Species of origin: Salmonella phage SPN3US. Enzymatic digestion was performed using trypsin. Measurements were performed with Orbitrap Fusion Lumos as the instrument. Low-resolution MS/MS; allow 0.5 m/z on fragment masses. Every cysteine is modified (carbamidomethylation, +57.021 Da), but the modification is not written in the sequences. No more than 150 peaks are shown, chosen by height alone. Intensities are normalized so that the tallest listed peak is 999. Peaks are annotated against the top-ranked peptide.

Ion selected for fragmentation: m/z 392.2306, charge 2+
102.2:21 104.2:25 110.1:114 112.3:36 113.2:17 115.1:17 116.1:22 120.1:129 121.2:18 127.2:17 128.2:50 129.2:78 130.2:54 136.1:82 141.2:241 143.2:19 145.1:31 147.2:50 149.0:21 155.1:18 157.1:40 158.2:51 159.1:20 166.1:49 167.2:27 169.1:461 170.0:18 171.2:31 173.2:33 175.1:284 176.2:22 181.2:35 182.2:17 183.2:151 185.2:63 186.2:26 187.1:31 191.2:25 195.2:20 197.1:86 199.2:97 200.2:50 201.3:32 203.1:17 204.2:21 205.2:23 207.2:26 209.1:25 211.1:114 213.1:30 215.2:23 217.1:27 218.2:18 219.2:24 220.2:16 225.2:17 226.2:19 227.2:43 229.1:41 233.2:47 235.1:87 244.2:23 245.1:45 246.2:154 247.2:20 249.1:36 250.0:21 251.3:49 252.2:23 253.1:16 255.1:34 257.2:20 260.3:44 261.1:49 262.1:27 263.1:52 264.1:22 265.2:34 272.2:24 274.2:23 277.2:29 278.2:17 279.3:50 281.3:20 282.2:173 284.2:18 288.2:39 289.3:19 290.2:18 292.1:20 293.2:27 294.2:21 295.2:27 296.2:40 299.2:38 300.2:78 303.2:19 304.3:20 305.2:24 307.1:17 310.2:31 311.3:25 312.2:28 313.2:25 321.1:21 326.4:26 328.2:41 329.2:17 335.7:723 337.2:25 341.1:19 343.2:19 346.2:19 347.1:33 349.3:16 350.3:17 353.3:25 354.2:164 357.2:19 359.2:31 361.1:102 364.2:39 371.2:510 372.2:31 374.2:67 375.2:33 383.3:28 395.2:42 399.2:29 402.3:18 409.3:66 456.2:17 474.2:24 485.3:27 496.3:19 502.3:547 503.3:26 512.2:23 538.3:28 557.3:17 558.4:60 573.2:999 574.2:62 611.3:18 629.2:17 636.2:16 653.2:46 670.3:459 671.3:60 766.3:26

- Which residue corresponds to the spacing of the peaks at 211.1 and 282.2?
  The interval measures 71.1 and matches alanine (A), residue mass 71.0.

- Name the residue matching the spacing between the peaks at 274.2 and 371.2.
  That is a gap of 97.0, so it matches proline (P) (residue mass 97.1).

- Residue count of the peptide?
  A total of 7 residues.

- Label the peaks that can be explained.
  y1 (175.1) | y2 (274.2) | y3 (371.2) | y4 (502.3) | y5 (573.2) | y6 (670.3) | y6(2+) (335.7) | b2 (211.1) | b3 (282.2) | y3-NH3 (354.2) | b4-H2O (395.2) | a2 (183.2) | y3 isotope (372.2) | y4 isotope (503.3) | y5 isotope (574.2) | y6 isotope (671.3)

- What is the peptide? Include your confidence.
  - LPAMPVR (99%)